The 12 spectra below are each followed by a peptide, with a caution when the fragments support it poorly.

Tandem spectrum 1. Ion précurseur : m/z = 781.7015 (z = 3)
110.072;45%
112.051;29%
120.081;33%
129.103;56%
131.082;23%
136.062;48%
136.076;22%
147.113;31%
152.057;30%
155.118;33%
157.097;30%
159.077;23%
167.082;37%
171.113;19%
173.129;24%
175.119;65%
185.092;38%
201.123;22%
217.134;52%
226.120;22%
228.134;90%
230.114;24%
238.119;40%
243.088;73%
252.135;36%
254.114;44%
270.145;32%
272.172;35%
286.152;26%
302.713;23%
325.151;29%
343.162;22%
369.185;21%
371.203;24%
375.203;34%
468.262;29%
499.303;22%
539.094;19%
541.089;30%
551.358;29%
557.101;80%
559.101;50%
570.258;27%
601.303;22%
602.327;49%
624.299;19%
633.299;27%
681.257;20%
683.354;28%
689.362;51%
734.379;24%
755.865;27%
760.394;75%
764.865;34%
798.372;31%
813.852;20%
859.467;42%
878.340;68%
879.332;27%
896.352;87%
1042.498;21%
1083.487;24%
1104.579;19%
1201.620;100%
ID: none found

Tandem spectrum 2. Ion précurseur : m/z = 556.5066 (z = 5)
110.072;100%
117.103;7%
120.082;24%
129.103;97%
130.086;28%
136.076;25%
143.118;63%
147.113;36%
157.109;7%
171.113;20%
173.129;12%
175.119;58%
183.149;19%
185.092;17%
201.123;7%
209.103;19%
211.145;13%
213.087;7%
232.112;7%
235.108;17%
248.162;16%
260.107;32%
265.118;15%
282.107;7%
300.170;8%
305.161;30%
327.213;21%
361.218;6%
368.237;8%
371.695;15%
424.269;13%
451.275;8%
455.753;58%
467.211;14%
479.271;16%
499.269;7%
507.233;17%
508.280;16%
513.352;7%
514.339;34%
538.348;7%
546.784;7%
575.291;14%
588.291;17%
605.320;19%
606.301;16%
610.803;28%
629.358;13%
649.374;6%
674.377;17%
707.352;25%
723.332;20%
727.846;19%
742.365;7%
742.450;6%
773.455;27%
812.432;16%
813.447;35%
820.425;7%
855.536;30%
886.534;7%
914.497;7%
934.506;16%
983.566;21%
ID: AVRPPQESVNLRPTVLAAHHNSGVTK
ID confidence: highly likely
Alternative assignments: none in contention
Fragment assignments:
110.072	H immonium
129.103	y1-H2O
130.086	y1-NH3
143.118	a2
147.113	y1
171.113	b2
248.162	y2
327.213	b3
371.695	y7++
424.269	b4
479.271	internal-RPPQ
588.291	y6-NH3
605.320	y6
649.374	b6
674.377	b12++

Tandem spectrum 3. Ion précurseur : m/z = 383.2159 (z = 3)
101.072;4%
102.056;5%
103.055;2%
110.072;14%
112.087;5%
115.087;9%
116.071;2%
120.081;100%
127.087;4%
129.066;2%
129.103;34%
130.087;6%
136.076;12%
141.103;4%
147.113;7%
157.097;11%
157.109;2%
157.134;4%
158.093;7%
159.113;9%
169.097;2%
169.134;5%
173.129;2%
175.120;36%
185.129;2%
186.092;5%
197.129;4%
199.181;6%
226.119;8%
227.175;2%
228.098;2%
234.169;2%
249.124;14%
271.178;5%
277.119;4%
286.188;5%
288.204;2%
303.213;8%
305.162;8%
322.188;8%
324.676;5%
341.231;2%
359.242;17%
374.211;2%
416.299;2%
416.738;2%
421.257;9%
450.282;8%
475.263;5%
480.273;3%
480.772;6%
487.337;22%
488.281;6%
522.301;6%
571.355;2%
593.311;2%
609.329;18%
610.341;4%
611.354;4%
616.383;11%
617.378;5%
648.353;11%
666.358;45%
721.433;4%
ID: none found

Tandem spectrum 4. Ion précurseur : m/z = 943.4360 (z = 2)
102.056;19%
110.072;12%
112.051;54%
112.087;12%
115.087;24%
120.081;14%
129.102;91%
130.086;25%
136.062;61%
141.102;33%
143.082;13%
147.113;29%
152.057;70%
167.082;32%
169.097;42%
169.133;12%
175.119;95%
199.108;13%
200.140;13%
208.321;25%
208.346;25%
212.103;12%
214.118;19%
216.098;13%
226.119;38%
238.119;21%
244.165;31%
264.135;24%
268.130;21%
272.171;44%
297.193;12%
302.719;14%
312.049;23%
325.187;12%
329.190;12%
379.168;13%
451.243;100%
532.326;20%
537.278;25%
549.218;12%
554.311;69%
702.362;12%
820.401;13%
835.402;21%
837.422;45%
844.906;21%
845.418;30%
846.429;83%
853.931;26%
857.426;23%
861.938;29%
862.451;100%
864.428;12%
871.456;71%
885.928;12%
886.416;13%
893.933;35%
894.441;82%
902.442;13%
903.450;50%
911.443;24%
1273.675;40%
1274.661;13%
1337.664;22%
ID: no reliable match

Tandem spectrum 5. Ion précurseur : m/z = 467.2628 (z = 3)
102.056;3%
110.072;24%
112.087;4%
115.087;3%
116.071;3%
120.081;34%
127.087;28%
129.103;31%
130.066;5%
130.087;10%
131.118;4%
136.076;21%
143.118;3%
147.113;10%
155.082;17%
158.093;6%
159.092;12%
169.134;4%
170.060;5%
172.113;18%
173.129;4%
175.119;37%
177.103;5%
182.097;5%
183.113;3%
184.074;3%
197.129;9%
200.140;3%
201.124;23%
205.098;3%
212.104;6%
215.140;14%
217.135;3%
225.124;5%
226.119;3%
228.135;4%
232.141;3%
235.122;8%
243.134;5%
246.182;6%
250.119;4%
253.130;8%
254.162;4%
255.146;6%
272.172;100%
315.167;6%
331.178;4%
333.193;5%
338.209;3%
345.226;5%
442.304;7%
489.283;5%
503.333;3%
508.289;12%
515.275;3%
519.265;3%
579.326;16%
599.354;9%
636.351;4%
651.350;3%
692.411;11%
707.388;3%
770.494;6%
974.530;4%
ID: no peptide assigned

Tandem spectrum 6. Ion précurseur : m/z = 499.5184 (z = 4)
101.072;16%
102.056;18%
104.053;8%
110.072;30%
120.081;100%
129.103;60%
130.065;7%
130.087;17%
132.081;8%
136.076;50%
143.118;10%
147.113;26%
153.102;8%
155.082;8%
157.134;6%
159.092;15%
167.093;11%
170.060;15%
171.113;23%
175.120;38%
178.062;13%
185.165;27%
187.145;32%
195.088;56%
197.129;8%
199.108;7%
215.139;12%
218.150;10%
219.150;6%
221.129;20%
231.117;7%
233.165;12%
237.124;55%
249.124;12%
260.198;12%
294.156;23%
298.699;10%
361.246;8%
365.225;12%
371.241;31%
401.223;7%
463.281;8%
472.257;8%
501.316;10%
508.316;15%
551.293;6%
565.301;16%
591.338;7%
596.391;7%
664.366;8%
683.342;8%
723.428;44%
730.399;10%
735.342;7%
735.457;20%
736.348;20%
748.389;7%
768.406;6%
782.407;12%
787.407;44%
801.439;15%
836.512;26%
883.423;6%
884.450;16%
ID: no reliable match

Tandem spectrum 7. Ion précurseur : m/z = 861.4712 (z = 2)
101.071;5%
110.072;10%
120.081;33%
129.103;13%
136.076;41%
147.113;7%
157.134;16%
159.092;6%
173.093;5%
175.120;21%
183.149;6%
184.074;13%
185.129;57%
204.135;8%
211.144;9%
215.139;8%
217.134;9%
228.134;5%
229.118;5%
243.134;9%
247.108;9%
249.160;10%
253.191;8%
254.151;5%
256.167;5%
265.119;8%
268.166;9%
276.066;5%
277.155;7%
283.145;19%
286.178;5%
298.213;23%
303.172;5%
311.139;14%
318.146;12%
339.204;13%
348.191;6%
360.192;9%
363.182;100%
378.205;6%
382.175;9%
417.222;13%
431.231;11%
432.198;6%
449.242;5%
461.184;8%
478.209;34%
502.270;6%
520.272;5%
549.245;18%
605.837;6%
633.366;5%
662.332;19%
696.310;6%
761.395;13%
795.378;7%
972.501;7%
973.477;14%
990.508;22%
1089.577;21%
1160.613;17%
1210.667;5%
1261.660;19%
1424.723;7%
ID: unassigned

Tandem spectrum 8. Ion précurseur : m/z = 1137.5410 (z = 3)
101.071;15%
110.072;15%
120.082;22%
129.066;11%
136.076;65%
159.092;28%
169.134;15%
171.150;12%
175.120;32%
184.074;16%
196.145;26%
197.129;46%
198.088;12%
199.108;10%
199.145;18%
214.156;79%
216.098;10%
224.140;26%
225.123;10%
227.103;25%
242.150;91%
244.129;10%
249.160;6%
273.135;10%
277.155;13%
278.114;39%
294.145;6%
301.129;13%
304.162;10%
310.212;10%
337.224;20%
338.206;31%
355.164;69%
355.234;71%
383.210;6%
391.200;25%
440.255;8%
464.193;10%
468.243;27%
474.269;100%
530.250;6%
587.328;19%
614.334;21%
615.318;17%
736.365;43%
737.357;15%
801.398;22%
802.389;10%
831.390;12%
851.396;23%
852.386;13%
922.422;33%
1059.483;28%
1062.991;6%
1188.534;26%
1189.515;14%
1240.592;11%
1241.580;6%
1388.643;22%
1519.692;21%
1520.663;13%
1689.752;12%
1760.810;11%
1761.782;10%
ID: no confident match

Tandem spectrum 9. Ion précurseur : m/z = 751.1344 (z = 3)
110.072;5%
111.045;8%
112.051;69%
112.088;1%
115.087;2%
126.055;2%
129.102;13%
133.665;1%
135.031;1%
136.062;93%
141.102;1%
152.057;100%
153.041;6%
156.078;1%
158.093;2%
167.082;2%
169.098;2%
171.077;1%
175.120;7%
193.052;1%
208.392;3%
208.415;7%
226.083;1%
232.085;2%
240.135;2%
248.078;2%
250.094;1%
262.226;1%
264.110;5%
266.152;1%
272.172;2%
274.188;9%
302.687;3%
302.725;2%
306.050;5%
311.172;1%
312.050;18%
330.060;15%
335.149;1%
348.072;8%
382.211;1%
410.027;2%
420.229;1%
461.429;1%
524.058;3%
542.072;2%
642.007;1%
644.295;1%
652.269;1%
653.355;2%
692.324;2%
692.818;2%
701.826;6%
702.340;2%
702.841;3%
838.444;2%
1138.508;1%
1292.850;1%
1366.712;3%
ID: unassigned

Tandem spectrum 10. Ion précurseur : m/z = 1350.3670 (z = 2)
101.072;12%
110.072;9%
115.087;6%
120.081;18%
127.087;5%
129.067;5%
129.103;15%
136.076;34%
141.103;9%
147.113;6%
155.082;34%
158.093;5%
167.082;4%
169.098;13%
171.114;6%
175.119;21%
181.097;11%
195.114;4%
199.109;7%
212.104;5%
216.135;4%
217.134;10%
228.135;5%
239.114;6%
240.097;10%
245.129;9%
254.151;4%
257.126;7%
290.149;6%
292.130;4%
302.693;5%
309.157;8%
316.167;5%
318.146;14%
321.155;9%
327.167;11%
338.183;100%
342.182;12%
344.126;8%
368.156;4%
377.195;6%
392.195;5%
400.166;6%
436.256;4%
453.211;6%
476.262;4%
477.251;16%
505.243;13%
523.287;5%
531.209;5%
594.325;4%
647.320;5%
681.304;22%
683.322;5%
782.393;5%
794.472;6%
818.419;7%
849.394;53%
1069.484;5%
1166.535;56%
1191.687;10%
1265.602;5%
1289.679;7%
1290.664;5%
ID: no reliable match

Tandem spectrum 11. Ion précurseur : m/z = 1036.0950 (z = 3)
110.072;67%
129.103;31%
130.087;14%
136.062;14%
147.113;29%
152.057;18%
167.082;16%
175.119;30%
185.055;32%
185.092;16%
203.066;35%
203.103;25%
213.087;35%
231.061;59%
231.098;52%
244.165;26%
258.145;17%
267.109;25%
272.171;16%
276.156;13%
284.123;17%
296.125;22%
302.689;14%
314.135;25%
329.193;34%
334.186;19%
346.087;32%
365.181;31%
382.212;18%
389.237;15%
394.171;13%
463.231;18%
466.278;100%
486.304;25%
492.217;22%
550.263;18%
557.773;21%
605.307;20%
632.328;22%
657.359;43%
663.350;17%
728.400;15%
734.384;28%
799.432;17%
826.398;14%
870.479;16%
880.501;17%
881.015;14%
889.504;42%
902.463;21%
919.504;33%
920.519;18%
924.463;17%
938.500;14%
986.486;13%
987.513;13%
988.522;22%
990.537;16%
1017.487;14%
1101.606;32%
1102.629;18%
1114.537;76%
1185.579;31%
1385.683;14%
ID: unknown

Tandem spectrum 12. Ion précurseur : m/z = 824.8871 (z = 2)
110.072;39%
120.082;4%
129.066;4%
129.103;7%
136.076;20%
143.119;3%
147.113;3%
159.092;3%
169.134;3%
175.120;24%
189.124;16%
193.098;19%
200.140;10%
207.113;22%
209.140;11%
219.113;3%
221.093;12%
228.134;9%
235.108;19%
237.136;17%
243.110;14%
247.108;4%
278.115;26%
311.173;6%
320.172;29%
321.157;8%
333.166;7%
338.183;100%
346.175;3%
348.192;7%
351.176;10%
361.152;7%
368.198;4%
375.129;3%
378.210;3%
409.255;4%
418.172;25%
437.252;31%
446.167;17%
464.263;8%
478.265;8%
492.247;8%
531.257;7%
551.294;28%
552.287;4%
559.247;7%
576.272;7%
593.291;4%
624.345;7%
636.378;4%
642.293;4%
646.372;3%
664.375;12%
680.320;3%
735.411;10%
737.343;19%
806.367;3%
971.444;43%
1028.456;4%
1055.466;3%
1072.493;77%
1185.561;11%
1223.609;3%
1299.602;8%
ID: not identified

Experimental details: The biological source of the sample is Neurospora crassa. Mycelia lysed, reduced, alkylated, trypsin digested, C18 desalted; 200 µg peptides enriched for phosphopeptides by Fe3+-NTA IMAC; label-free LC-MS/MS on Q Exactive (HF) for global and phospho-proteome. For digestion, trypsin was used.